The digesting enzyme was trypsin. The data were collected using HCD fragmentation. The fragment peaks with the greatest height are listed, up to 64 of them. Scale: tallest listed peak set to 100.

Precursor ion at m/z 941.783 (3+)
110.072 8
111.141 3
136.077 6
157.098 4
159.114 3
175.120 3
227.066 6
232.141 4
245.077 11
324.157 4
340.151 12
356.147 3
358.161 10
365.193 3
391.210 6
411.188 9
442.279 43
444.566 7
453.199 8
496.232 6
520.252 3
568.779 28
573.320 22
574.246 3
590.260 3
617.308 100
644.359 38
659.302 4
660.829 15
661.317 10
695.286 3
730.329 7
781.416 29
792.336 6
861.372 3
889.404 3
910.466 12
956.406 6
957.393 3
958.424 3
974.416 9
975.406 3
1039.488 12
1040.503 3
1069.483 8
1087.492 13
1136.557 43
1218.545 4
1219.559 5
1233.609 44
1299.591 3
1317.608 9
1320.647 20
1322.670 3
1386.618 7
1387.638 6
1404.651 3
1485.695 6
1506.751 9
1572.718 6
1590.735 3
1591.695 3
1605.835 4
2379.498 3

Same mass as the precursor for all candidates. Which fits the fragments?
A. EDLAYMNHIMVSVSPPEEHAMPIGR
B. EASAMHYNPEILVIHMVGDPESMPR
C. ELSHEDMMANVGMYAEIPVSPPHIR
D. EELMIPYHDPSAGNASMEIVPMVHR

It's A: EDLAYMNHIMVSVSPPEEHAMPIGR. A count of matched b and y ions gives 27 for A, 1 for B, 2 for C and 1 for D.

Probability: 99%
Assigned peaks: y11(2+) = 617.308, y11 = 1233.609, y4 = 442.279, y10 = 1136.557, y6 = 644.359, y7 = 781.416, y10(2+) = 568.779, y5 = 573.320, y12 = 1320.647, y12(2+) = 660.829, b9 = 1087.492, b3-H2O = 340.151, y8 = 910.466, y9 = 1039.488, b2 = 245.077, b3 = 358.161, b4-H2O = 411.188, b11 = 1317.608, y14 = 1506.751, b8 = 974.416, int. PPEE = 453.199, b9-H2O = 1069.483, imm H = 110.072, b12-H2O = 1386.618, b8-H2O = 956.406, b2-H2O = 227.066, b13-H2O = 1485.695, b14-H2O = 1572.718, imm Y = 136.077, y7(2+) = 391.210, int. MNHI = 496.232, y2 = 232.141, b11(2+) = 659.302, b10 = 1218.545, int. PPE = 324.157, y15 = 1605.835, int. PPEEH = 590.260, int. NHI = 365.193, b8-NH3 = 957.393, int. PEE = 356.147, b14 = 1590.735, b5-H2O = 574.246, b11-H2O = 1299.591, y9(2+) = 520.252, b12 = 1404.651, y1 = 175.120, int. PEEHAM = 695.286